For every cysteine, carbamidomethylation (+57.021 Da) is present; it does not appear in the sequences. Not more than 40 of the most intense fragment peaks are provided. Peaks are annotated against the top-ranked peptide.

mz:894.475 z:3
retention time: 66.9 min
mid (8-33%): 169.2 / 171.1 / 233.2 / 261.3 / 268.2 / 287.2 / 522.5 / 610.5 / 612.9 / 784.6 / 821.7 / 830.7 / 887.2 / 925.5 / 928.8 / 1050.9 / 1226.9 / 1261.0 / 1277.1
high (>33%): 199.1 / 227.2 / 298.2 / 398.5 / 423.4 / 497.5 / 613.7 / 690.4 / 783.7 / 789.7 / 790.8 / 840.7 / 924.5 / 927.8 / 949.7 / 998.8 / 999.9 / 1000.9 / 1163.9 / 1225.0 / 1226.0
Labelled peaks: y7 783.7, y8 840.7, y9 927.8, y12 1225.0, b4 423.4, b5 522.5, b8 789.7, b10 999.9, y10 or b20^2+ 998.8, y7 M+1 784.6, b8 M+1 790.8, y9 M+1 928.8, b10 M+1 1000.9, y12 M+1 1226.0
Putative IDs: {"VPEPVPAVPLPYPTPEASGPPSVMPR": "fairly high"}
Explained intensity: 46%
Cleavages seen: 8 of 25
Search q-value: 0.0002
Observed mass: 2680.403 Da
Order not fixed by the main ion series: V1-P4, P6-V8, P9-L10, P11-T14, P15-A17, P20-R26

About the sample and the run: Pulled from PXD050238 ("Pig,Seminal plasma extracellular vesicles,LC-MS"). The sample material stems from Sus scrofa domesticus. Recorded for this sample: strain: Yorkshire; material: seminal plasma extracellular vesicles; extract: ultracentrifugation-isolated vesicles, urea lysis, FASP trypsin digest. Protein cleavage by trypsin. Acquisition details: instrument Orbitrap Fusion, fragmentation HCD. Fragment masses are of low resolution, good to about 0.5 m/z.